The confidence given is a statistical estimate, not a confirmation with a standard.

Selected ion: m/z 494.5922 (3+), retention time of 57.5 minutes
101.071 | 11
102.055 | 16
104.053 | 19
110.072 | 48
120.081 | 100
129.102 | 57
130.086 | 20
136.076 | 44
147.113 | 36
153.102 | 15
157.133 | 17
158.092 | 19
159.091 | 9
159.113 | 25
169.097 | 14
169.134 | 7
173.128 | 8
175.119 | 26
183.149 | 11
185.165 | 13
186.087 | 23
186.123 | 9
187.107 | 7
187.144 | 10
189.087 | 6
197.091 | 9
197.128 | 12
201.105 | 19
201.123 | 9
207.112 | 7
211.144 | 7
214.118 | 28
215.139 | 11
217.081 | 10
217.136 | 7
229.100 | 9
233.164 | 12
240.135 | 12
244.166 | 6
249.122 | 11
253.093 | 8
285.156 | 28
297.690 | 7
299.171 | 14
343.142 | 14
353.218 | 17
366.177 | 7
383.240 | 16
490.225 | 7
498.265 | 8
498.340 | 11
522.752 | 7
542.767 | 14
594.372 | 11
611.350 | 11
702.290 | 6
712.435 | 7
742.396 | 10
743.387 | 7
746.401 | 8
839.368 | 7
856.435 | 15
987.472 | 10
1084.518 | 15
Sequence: VNAIPMNMLDHVK
Posterior probability: 99%
Other possibilities: none found
Modified residues: none
Chemical formula: C64H108N18O18S2
Mass error: +1.2 ppm
Share of listed intensity explained: 39%
Protein: FACT complex subunit spt16 (dre4, Q8IRG6)
Species: Drosophila melanogaster
Precursor neutral mass: 1480.755 Da
Specificity: one end was not made by the enzyme
Peak annotations:
| m/z | ion |
|---|---|
| 104.053 | imm(M) |
| 110.072 | imm(H) |
| 129.102 | y1-H2O |
| 130.086 | y1-NH3 |
| 147.113 | y1 |
| 186.123 | a2 |
| 197.091 | b2-NH3 |
| 214.118 | b2 |
| 285.156 | b3 |
| 299.171 | int NAI |
| 343.142 | int PMN |
| 366.177 | int LDH |
| 383.240 | y3 |
| 498.265 | y4 |
| 542.767 | y9 2+ |
| 611.350 | y5 |
| 702.290 | int PMNMLD |
| 742.396 | y6 |
| 856.435 | y7 |
| 987.472 | y8 |
| 1084.518 | y9 |

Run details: Sampled organism(s): Drosophila melanogaster. Cleavage enzyme: trypsin. The instrument in this experiment was Q Exactive; ions were fragmented by HCD.